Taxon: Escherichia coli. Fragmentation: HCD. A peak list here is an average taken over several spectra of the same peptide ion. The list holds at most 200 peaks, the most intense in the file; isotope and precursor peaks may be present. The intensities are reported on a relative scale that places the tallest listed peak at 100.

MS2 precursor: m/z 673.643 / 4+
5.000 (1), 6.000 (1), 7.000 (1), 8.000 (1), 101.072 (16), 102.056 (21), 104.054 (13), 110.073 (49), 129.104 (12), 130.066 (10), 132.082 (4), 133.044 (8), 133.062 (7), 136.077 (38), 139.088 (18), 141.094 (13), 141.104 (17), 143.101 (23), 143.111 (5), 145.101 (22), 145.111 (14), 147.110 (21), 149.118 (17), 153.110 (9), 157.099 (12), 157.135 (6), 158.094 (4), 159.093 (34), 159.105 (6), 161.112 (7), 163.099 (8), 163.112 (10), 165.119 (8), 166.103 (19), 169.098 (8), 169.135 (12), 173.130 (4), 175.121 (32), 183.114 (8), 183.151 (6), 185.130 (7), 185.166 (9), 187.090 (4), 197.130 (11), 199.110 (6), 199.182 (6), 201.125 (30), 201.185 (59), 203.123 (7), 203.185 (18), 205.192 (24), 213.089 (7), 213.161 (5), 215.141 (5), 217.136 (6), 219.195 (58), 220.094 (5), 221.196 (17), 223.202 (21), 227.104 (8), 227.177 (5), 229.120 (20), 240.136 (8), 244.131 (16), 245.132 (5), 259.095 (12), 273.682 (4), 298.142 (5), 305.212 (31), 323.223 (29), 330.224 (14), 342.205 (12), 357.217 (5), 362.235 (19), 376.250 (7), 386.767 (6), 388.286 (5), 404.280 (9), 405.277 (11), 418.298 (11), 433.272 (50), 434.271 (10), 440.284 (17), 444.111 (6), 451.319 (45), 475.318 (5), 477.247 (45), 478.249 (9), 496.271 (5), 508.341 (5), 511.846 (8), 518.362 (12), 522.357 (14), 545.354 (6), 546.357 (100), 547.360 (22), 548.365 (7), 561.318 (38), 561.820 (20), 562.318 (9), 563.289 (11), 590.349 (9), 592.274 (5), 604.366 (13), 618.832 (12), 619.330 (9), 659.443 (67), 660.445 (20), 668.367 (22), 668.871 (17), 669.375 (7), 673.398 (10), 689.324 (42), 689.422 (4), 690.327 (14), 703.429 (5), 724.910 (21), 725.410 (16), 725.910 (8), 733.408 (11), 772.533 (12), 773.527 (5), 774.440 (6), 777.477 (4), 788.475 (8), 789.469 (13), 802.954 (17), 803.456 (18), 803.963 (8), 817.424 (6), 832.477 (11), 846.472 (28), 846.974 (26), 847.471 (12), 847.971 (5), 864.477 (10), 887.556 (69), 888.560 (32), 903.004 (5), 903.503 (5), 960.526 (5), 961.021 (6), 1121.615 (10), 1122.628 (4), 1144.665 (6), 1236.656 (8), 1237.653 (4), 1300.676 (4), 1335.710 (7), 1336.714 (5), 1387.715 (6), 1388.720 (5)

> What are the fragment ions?
175.121 -> y1 +R, 477.247 -> y4 +SSQ, 592.274 -> y5 +D, 689.324 -> y6 +P, 1121.615 -> y7 +K[+304.2054], 561.318 -> y7²⁺, 1236.656 -> y8 +D, 618.832 -> y8²⁺, 1335.710 -> y9 +V, 668.367 -> y9²⁺, 724.910 -> y10²⁺ +I, 774.440 -> y11²⁺ +V, 802.954 -> y12²⁺ +G, 846.472 -> y13²⁺ +S, 903.004 -> y14²⁺ +I, 960.526 -> y15²⁺ +D, 362.235 -> b1 +[+304.2054]-G, 433.272 -> b2 +A, 546.357 -> b3 +L, 659.443 -> b4 +L, 772.533 -> b5 +L, 887.556 -> b6 +D, 158.094 -> y1-NH3, 405.277 -> a2, 518.362 -> a3, 244.131 -> internal SGV, 342.205 -> internal LLD, 357.217 -> internal ISGV, 101.072 -> Q immonium, 305.212 -> whole tag, 245.132 -> internal SGV isotope, 434.271 -> b2 isotope, 478.249 -> y4 isotope, 547.360 -> b3 isotope, 548.365 -> b3 2nd isotope, 561.820 -> y7²⁺ isotope, 562.318 -> y7²⁺ 2nd isotope, 619.330 -> y8²⁺ isotope, 660.445 -> b4 isotope, 668.871 -> y9²⁺ isotope, 669.375 -> y9²⁺ 2nd isotope, 690.327 -> y6 isotope, 725.410 -> y10²⁺ isotope, 725.910 -> y10²⁺ 2nd isotope, 773.527 -> b5 isotope, 803.456 -> y12²⁺ isotope, 803.963 -> y12²⁺ 2nd isotope, 846.974 -> y13²⁺ isotope, 847.471 -> y13²⁺ 2nd isotope, 847.971 -> y13²⁺ 3rd isotope, 888.560 -> b6 isotope, 903.503 -> y14²⁺ isotope, 961.021 -> y15²⁺ isotope, 1122.628 -> y7 isotope, 1237.653 -> y8 isotope, 1336.714 -> y9 isotope

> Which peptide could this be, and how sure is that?
1. [+304.2054]-GALLLDISGVIVDK[+304.2054]PDSSQR (99%)

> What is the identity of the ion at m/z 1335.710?
The peak at m/z 1335.710 belongs to y9, i.e. the last 9 residues (VDKPDSSQR), charge 1+.

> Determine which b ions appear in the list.
b1, b2, b3, b4, b5 and b6.

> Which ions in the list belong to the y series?
y1, y4, y5, y6, y7, y8, y9, y10, y11, y12, y13, y14 and y15.

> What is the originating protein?
Protease 4 (sppA, P08395), residues 57 to 76.